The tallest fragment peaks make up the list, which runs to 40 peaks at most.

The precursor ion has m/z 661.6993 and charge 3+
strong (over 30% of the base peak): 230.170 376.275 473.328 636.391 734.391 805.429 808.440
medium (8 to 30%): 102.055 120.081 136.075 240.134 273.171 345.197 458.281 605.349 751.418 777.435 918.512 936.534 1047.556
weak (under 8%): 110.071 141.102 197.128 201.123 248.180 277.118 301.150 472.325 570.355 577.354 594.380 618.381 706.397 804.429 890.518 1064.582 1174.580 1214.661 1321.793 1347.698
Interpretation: DLFEAIEK(+229.16)GDYPK(+229.16) 0.85
Elemental formula: C86[13C]8H145N17[15N]2O27
Monoisotopic mass: 1982.0766 Da
Explained intensity: 54%
Cleavages seen: 5 of 12
Measured neutral mass: 1982.076 Da
Peak identities:
102.055  immonium E
120.081  immonium F
136.075  immonium Y
201.123  a2
230.170  intact tag
277.118  internal FE
376.275  y1
473.328  y2
618.381  y3-H2O
636.391  y3
734.391  y4-NH3
751.418  y4
808.440  y5
1214.661  b9-H2O
1347.698  b10

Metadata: In terms of species, the sample is from Staphylococcus aureus. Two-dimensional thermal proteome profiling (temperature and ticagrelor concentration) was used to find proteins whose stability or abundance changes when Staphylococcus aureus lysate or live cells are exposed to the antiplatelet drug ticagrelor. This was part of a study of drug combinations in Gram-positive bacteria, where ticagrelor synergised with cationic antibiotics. Proteolytic enzyme: trypsin. The experiment used Q Exactive as its mass spectrometer.